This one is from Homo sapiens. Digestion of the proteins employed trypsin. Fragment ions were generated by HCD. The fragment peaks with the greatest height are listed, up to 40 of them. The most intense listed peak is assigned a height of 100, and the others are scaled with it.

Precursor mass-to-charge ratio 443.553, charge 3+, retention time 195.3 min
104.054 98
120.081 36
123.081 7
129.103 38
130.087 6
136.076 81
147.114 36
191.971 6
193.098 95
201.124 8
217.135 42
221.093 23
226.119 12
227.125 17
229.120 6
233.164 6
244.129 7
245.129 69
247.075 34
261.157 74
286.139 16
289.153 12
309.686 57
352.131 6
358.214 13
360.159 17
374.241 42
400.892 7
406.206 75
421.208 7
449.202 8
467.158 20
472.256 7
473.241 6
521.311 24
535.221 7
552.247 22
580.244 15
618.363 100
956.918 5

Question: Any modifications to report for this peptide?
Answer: None to report.

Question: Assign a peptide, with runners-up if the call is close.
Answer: GYMDLMPFINK
ID confidence: 99%

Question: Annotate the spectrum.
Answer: {"y(5)": 618.36, "M immonium": 104.05, "a(2)": 193.10, "Y immonium": 136.08, "y(2)": 261.16, "int(PF)": 245.13, "y(5)++": 309.69, "y(3)": 374.24, "int(PF-CO)": 217.14, "y(1)-H2O": 129.10, "y(1)": 147.11, "F immonium": 120.08, "int(MD)": 247.08, "y(4)": 521.31, "b(2)": 221.09, "a(5)": 552.25, "b(4)": 467.16, "int(MDL)": 360.16, "b(5)": 580.24, "int(PFI)": 358.21, "int(DL-CO)": 201.12, "y(2)-NH3": 244.13, "int(PFIN)": 472.26, "int(DL)": 229.12, "y(1)-NH3": 130.09, "b(3)": 352.13}

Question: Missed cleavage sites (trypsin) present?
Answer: Missed cleavages: none.

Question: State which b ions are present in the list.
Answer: b2, b3, b4 and b5.

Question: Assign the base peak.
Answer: The ion y(5) accounts for m/z 618.363: the last 5 residues (PFINK), charge 1+.